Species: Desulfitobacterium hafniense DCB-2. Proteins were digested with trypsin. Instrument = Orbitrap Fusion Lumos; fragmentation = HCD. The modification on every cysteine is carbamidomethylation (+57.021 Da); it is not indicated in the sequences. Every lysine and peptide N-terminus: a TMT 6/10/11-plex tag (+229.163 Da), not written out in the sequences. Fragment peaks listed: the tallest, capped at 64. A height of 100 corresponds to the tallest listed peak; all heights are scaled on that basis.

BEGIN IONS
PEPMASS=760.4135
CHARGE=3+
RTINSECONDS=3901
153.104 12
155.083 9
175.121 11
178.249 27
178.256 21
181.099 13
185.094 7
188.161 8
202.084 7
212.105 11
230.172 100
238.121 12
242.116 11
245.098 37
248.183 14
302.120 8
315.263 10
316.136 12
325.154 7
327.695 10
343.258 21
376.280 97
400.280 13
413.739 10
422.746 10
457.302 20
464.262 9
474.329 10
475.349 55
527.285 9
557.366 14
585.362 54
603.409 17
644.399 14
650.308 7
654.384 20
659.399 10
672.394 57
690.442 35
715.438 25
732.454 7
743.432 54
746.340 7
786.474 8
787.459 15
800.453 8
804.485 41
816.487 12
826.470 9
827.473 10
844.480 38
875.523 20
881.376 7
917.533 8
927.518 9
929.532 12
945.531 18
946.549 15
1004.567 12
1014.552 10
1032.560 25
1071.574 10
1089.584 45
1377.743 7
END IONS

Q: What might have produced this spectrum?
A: LGGQSATTSGPM(ox)AANSQVK - 99%

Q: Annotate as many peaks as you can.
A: 230.172 (cleaved tag) | 376.280 (y1) | 672.394 (b5) | 475.349 (y2) | 585.362 (b4) | 743.432 (b6) | 1089.584 (b10) | 804.485 (y5) | 844.480 (b7) | 245.098 (int(PM(ox))) | 690.442 (y4) | 1032.560 (b9) | 715.438 (a6) | 343.258 (b1) | 875.523 (y6) | 654.384 (b5-H2O) | 457.302 (b3) | 945.531 (b8) | 603.409 (y3) | 787.459 (y5-NH3) | 557.366 (a4) | 644.399 (a5) | 400.280 (b2) | 816.487 (a7) | 316.136 (int(PM(ox)A)) | 929.532 (y7-NH3) | 1004.567 (a9) | 242.116 (int(SGP)) | 1014.552 (b9-H2O) | 1071.574 (b10-H2O) | 315.263 (a1) | 827.473 (b7-H2O 13C) | 155.083 (int(GP)) | 927.518 (b8-H2O) | 826.470 (b7-H2O) | 786.474 (y5-H2O) | 917.533 (a8) | 302.120 (int(GPM(ox))) | 202.084 (int(NS))

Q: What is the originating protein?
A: Urocanate reductase (Dhaf_1658, B8FPP0), residues 278 to 296.